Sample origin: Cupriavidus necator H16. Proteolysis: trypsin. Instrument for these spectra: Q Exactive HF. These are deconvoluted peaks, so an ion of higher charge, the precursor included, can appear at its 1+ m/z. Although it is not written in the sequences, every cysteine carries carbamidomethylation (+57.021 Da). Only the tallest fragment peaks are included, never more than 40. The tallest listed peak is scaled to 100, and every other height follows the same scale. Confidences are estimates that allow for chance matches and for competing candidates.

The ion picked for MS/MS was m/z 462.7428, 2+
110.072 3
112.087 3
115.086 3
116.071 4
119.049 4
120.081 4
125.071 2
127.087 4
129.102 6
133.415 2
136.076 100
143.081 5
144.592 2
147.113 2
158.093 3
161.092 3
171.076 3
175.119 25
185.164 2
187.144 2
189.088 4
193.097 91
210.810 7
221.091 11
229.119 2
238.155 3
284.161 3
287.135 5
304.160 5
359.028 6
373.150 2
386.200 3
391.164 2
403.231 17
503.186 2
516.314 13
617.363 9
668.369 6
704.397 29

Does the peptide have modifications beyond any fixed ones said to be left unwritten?
Nope.

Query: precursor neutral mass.
A neutral mass of 923.471 Da follows from (m/z − 1.00728) × 2.

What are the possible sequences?
GYSTIVER, probability 0.99

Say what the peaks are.
136.076 immonium Y, 193.097 a2+, 704.397 y6+, 175.119 y1+, 403.231 y3+, 516.314 y4+, 221.091 b2+, 617.363 y5+, 287.135 y2-NH3+, 304.160 y2+, 189.088 ST internal, 161.092 ST-CO internal, 158.093 y1-NH3+, 386.200 y3-NH3+, 112.087 immonium R-NH3, 171.076 ST-H2O internal, 391.164 b4-H2O+, 229.119 VE internal

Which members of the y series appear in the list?
y1, y2, y3, y4, y5 and y6.

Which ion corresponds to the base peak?
m/z 136.076 corresponds to immonium Y, i.e. the immonium ion of tyrosine.